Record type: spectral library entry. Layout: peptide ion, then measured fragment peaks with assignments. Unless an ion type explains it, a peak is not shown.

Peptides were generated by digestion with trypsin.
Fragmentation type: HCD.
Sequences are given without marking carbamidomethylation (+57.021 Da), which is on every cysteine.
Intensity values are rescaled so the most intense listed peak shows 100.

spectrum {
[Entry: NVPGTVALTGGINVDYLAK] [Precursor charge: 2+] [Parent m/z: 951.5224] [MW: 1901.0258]
MZ         I(rel)     Ion
================================
136.0762   50         Imm-Y
147.1133   28         y1
155.0821   34         int(PG)
186.1242   88         a2
214.1193   27         b2
218.1505   25         y2
238.1191   73         int(PGT-H2O)
256.1291   78         int(PGT)
311.1710   25         b3
327.2027   37         int(INV)
331.2355   20         y3
355.1981   54         int(VPGT)
426.2375   74         int(PGTVA)
494.2981   31         y4
539.3203   25         int(PGTVAL)
822.4365   20         y7
844.9662   26         y17(2+)
845.4651   40         y17(2+) iso1
992.5319   21         y9
1049.5641  89         y10
1150.6157  100        y11
1263.7076  73         y12
1334.7223  66         y13
1688.9408  31         y17
}
How sure: 0.99

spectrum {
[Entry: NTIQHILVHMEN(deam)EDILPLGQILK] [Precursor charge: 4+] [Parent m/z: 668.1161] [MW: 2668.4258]
MZ         I(rel)     Ion
================================
186.0880   8          int(GQ)
211.1447   6          int(LP)
216.0977   11         b2
260.1978   5          y2
268.1654   5          int(PLG)
299.1715   11         int(LGQ)
311.1714   6          b3-H2O
329.1830   5          b3
384.7529   40         y7(2+)
396.2245   27         int(PLGQ)
509.3084   18         int(PLGQI)
528.8035   11         b9(2+)
558.3611   24         y5
594.3068   8          b5
622.3907   10         int(PLGQIL)
658.8445   12         b11(2+)
671.4482   20         y6
707.3785   16         b6
716.3580   12         b12(2+)
768.4975   100        y7
780.8787   10         b13(2+)
820.4625   7          b7
829.3841   9          b14-H2O(2+)
829.8835   10         b14-NH3(2+)
838.3918   74         b14(2+)
894.9347   23         b15(2+)
919.5359   15         b8
1056.5940  6          b9
}
How sure: 0.98